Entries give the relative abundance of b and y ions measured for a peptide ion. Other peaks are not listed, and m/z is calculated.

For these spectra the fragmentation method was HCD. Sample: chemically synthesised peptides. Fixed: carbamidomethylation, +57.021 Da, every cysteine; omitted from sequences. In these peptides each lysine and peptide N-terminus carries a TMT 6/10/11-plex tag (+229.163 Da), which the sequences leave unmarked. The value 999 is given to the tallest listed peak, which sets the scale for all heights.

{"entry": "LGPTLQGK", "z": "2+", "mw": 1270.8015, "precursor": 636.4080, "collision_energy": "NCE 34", "peak_mz": [929.5618,343.2543,400.2757,433.2972,872.5403,561.3558,839.5188,376.2757,711.4603,674.4398,598.3762,775.4875,896.5403,465.2845,436.7738], "height": [999,739,430,430,390,360,200,170,170,160,150,60,60,40,20], "annotation": ["y7","b1","b2","y2","y6","y3","b6","y1","b5","y4","b4","y5","b7","y7++","y6++"]}

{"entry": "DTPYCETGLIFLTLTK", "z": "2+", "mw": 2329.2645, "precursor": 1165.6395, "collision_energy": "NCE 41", "peak_mz": [345.1971,446.2448,376.2757,477.3234,1153.5033,691.4551,590.4075,706.3609,1266.5874,951.6076,995.4341,804.5392,866.3916,1096.4818,1379.6714,1064.6917,543.2976,1234.7972,1526.7399,1464.8875,1639.8239], "height": [999,629,509,460,380,350,310,300,260,230,200,190,170,110,100,80,40,40,30,10,10], "annotation": ["b1","b2","y1","y2","b8","y4","y3","b4","b9","y6","b6","y5","b5","b7","b10","y7","b3","y9","b11","y11","b12"]}

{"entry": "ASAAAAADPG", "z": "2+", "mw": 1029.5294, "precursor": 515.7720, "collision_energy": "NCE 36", "peak_mz": [173.0921,858.4518,601.3507,672.3878,530.3136,459.2765,743.4249,288.1190,301.2073,388.2393], "height": [999,440,420,290,250,120,120,80,50,50], "annotation": ["y2","b8","b5","b6","b4","b3","b7","y3","b1","b2"]}